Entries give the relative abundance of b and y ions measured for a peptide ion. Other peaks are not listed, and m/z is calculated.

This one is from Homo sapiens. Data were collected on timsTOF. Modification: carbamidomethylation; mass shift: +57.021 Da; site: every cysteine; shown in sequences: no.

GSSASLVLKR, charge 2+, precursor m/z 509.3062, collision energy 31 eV
-----
(232.0928 38) "b3"
(303.1299 94) "b4"
(303.2139 34) "y2"
(390.1619 26) "b5"
(416.2980 139) "y3"
(503.2460 74) "b6"
(515.3664 480) "y4"
(602.3144 44) "b7"
(628.4504 56) "y5"
(715.4825 999) "y6"
(786.5196 318) "y7"
(843.4935 100) "b9"
(873.5516 285) "y8"
-----

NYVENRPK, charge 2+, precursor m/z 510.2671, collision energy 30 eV
-----
(278.1135 325) "b2"
(377.1819 307) "b3"
(400.2667 152) "y3"
(506.2245 196) "b4"
(514.3096 244) "y4"
(643.3522 999) "y5"
(742.4206 774) "y6"
(776.3686 165) "b6"
(905.4839 81) "y7"
-----

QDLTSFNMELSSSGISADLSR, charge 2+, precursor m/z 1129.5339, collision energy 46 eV
-----
(357.1768 679) "b3"
(375.2350 561) "y3"
(458.2245 331) "b4"
(490.2620 999) "y4"
(545.2566 494) "b5"
(561.2991 393) "y5"
(648.3311 348) "y6"
(692.3250 309) "b6"
(806.3679 533) "b7"
(905.4687 359) "y9"
(992.5007 365) "y10"
(1066.4509 191) "b9"
(1079.5327 376) "y11"
(1179.5350 298) "b10"
(1192.6168 219) "y12"
(1266.5671 202) "b11"
(1321.6594 449) "y13"
(1497.6526 236) "b14"
-----

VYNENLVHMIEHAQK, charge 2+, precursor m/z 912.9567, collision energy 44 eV
-----
(346.2085 174) "y3"
(377.1819 473) "b3"
(483.2674 999) "y4"
(612.3100 425) "y5"
(620.2675 532) "b5"
(725.3940 568) "y6"
(733.3515 269) "b6"
(832.4199 544) "b7"
(856.4346 951) "y7"
(969.4789 401) "b8"
(993.4935 473) "y8"
(1092.5619 161) "y9"
-----

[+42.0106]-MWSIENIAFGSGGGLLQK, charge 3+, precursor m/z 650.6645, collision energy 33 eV
-----
(388.2554 543) "y3"
(447.1697 637) "b3"
(558.3610 507) "y5"
(560.2537 999) "b4"
(615.3824 623) "y6"
(672.4039 492) "y7"
(689.2963 362) "b5"
(759.4359 572) "y8"
(803.3392 319) "b6"
(816.4574 333) "y9"
(916.4233 420) "b7"
(963.5258 970) "y10"
(987.4604 391) "b8"
(1034.5629 832) "y11"
-----

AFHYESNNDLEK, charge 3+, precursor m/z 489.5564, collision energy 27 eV
-----
(276.1554 611) "y2"
(356.1717 513) "b3"
(389.2395 638) "y3"
(482.2014 348) "b8^2"
(504.2664 493) "y4"
(519.2350 408) "b4"
(618.3093 427) "y5"
(648.2776 552) "b5"
(698.3124 999) "y11^2"
(732.3522 552) "y6"
(735.3097 493) "b6"
(819.3843 467) "y7"
-----

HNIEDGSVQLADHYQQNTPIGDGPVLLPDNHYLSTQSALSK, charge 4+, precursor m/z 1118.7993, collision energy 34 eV
-----
(418.2660 470) "y4"
(609.2627 340) "b5"
(780.8863 391) "y14^2"
(821.4363 514) "y8"
(852.3846 217) "b8"
(918.4190 709) "b16^2"
(975.4405 348) "b17^2"
(980.4432 297) "b9"
(1020.5416 572) "y19^2"
(1025.9644 290) "b18^2"
(1097.5837 427) "y10"
(1131.0327 999) "b20^2"
(1217.0569 398) "b22^2"
(1560.7653 304) "y14"
-----